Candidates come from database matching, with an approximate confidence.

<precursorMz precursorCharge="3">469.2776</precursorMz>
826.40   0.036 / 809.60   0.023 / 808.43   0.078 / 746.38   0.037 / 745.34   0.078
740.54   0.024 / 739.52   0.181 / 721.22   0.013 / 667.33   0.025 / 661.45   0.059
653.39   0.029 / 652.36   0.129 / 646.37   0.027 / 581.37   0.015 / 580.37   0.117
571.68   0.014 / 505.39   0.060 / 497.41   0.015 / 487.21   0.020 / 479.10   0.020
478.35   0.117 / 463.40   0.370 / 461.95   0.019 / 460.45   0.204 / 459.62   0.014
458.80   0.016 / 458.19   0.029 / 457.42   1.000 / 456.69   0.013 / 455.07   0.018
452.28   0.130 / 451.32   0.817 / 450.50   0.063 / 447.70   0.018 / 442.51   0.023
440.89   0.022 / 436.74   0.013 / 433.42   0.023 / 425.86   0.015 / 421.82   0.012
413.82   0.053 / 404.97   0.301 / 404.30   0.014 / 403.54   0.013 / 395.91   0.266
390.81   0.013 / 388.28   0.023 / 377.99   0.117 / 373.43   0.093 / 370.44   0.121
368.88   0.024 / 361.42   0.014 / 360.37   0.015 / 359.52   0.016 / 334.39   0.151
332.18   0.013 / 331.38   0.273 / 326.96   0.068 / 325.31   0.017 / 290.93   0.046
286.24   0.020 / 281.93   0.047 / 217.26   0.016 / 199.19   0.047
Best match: [TMTpro]-SIFSSEK[TMTpro]
Assignment confidence: 98%
Modifications: a TMTpro tag on the N-terminus and a TMTpro tag on K7 | Molecular formula: C51[13C]14H106N10[15N]4O19 | Intensity explained: 51% | Bonds covered: 5 of 6 | Protein match: E3 SUMO-protein ligase RanBP2 (RANBP2, P49792) | Neutral mass: 1404.811 Da | Order taken from the database: S1-I2
What each peak is: {"451.32": "y1", "463.40": "precursor-H2O³⁺", "404.97": "b5-H2O²⁺", "739.52": "b4", "334.39": "y3²⁺", "452.28": "y1 M+1", "652.36": "b3", "370.44": "b4²⁺", "478.35": "b6²⁺", "377.99": "y4²⁺", "580.37": "y2", "808.43": "b5-H2O", "505.39": "b2", "413.82": "b5²⁺", "826.40": "b5", "653.39": "b3 M+1", "667.33": "y3", "740.54": "b4 M+1", "809.60": "b5-H2O M+1", "581.37": "y2 M+1"}

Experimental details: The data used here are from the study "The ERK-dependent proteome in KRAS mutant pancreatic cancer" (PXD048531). Source organism: Homo sapiens. Sample details: material: cultured cells; health: pancreatic ductal adenocarcinoma (KRAS mutant); extract: total peptides (global proteome); multiplexed conditions: SCH772984 1 uM vs vehicle (DMSO), 1 h and 24 h; fraction: 15. Protein cleavage by trypsin. MS2 spectra: CID, acquired on Orbitrap Fusion Lumos. The fragment scans are low resolution (about ±0.5 m/z).